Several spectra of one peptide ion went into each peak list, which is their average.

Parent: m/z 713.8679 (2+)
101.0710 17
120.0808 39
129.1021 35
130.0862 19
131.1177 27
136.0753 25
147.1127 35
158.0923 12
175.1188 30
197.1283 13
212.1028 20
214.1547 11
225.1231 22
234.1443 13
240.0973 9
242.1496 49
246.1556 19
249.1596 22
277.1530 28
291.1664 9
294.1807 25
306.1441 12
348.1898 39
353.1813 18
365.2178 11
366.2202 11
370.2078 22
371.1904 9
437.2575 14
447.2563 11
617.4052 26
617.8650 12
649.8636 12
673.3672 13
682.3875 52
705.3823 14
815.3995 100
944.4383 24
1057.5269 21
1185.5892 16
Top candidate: LQQIEPNAGTEAR 0.99
Matched intensity: 40%; Protein's organism: Escherichia coli; Order not shown by the fragments: L1-Q2, P6-E11
Fragment matches: 815.3995 (y8) | 242.1496 (b2) | 175.1188 (y1) | 944.4383 (y9) | 370.2078 (b3) | 225.1231 (b2-NH3) | 1057.5269 (y10) | 246.1556 (y2) | 353.1813 (b3-NH3) | 101.0710 (imm Q) | 1185.5892 (y11) | 158.0923 (y1-NH3) | 214.1547 (a2) | 371.1904 (internal QIE)

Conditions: The sample analysed here came from Escherichia coli. MS2 fragmentation method: HCD.